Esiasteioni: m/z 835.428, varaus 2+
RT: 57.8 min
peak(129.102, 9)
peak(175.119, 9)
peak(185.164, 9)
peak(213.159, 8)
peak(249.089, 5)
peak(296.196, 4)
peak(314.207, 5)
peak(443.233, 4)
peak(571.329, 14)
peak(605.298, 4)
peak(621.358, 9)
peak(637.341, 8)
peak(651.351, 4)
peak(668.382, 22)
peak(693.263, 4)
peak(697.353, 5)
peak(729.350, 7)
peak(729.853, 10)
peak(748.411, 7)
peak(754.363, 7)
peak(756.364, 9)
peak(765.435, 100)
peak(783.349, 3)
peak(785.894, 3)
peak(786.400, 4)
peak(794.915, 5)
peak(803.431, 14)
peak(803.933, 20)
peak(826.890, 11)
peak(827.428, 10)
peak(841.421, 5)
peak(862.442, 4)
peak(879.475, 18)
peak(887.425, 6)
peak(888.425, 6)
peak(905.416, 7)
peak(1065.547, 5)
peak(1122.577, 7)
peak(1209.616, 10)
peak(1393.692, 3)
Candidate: VLTM(+15.99)SGWNPPPGNRK [very strong, 99%]
Molecular formula: C73H116N22O21S | Monoisotopic mass: 1668.8406 Da | Backbone bonds with an ion: 10 of 14 | Precursor neutral mass: 1668.841 Da
Peaks accounted for:
peak(129.102, 9) [y1-H2O]
peak(175.119, 9) [unassigned]
peak(185.164, 9) [a2]
peak(213.159, 8) [b2]
peak(249.089, 5) [TM(+15.99) internal]
peak(296.196, 4) [b3-H2O]
peak(314.207, 5) [b3]
peak(443.233, 4) [b4-H2O]
peak(571.329, 14) [y5]
peak(605.298, 4) [b6]
peak(621.358, 9) [unassigned]
peak(637.341, 8) [unassigned]
peak(651.351, 4) [y6-NH3]
peak(668.382, 22) [y6]
peak(693.263, 4) [unassigned]
peak(697.353, 5) [y13-CH4SO 2+]
peak(729.350, 7) [y13 2+]
peak(729.853, 10) [y13 2+ M+1]
peak(748.411, 7) [y7-NH3]
peak(754.363, 7) [unassigned]
peak(756.364, 9) [unassigned]
peak(765.435, 100) [y7]
peak(783.349, 3) [unassigned]
peak(785.894, 3) [y14 2+]
peak(786.400, 4) [y14 2+ M+1]
peak(794.915, 5) [unassigned]
peak(803.431, 14) [parent-CH4SO 2+]
peak(803.933, 20) [parent-CH4SO 2+ M+1]
peak(826.890, 11) [unassigned]
peak(827.428, 10) [unassigned]
peak(841.421, 5) [b8-CH4SO]
peak(862.442, 4) [unassigned]
peak(879.475, 18) [y8]
peak(887.425, 6) [unassigned]
peak(888.425, 6) [unassigned]
peak(905.416, 7) [b8]
peak(1065.547, 5) [y9]
peak(1122.577, 7) [y10]
peak(1209.616, 10) [y11]
peak(1393.692, 3) [y13-CH4SO]

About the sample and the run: Organisms in this study: Homo sapiens and Mus musculus. For digestion, trypsin was used. The instrument used was Q Exactive.